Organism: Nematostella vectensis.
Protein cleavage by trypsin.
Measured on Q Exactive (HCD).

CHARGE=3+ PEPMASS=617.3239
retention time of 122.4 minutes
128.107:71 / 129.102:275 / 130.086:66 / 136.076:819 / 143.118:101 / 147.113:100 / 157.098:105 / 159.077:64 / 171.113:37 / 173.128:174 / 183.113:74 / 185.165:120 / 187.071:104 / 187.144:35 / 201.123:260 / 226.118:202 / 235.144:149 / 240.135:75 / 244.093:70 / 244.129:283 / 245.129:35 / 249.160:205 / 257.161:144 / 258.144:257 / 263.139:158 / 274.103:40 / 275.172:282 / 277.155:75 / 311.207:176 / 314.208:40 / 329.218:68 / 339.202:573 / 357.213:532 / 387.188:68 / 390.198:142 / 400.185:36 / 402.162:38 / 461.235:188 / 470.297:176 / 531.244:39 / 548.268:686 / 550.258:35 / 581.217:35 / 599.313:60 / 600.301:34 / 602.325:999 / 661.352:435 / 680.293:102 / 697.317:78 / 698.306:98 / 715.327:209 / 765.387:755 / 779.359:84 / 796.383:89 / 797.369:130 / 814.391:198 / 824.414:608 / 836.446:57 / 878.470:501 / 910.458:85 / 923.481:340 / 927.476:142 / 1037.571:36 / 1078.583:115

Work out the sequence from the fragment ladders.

Precursor m/z 617.3239, charge 3+, neutral mass 1848.950 Da.

Start at 19.018 (water plus a proton) and follow the y series from the C-terminus:
y1 147.113: +128.095 = K
y2 275.172: +128.059 = Q
y3 390.198: +115.026 = D
y4 461.235: +71.037 = A
y5 548.268: +87.033 = S
y6 661.352: +113.084 = L/I
y7 824.414: +163.062 = Y
y8 923.481: +99.067 = V
MH+ - last y ion: 926.48 = a stretch that the mass alone does not identify

b ions: N-terminus first, starting mass one proton (1.007):
b2 201.123: +200.116 = perhaps L/I + S, or T + V (order unknown)
b? 600.301: +399.178 = a stretch that the mass alone does not identify
b? 715.327: +115.026 = D
b? 814.391: +99.064 = V
b? 927.476: +113.085 = L/I

That gives [200.116 Da][399.178 Da]DVLVYLSADQK; these steps do not settle the rest. Read L as L or I.

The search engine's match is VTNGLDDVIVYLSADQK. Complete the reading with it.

200.116: VT, 200.116 by calculation
399.178: NGLD, 399.175 by calculation
Calculated mass 1848.947 Da; observed 1848.950 Da.

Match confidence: confident, 99%
Peak annotations: 136.08 (immonium Y), 548.27 (y5), 824.41 (y7), 661.35 (y6), 923.48 (y8), 275.17 (y2), 129.10 (y1-H2O), 201.12 (b2), 258.14 (y2-NH3), 715.33 (b7), 249.16 (internal-YL-CO), 814.39 (b8), 461.24 (y4), 173.13 (a2), 263.14 (internal-VY), 235.14 (internal-VY-CO), 257.16 (y2-H2O), 927.48 (b9), 390.20 (y3), 797.37 (b8-NH3), 187.07 (internal-AD), 143.12 (internal-GL-CO), 147.11 (y1), 796.38 (b8-H2O), 910.46 (b9-NH3), 697.32 (b7-H2O), 277.16 (internal-YL), 183.11 (b2-H2O), 244.09 (internal-DQ), 387.19 (internal-LSAD), 130.09 (y1-NH3), 159.08 (internal-SA), 274.10 (internal-SAD), 531.24 (y5-NH3), 402.16 (internal-SADQ), 171.11 (internal-GL), 400.19 (internal-NGLD), 600.30 (b6)